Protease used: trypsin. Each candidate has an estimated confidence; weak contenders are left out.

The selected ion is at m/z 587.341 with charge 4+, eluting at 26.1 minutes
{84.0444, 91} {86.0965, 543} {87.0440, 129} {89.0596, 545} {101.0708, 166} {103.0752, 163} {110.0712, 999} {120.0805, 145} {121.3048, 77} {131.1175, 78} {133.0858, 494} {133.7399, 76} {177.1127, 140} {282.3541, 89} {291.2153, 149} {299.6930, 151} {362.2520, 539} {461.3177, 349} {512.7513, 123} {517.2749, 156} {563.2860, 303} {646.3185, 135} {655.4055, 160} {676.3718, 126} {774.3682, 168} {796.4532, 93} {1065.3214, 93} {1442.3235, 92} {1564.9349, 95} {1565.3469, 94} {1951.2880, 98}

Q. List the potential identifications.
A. (itraq4)-GLSDEQIHTILQVLGHVAK(itraq4) (99%)

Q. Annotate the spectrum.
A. 291.2153 y1+, 362.2520 y2+, 461.3177 y3+, 299.6930 y4++, 655.4055 y5+, 517.2749 b4+, 646.3185 b5+, 774.3682 b6+, 563.2860 b9++, 676.3718 b11++, 84.0444 immonium E-H2O, 86.0965 immonium L/I, 101.0708 immonium Q, 110.0712 immonium H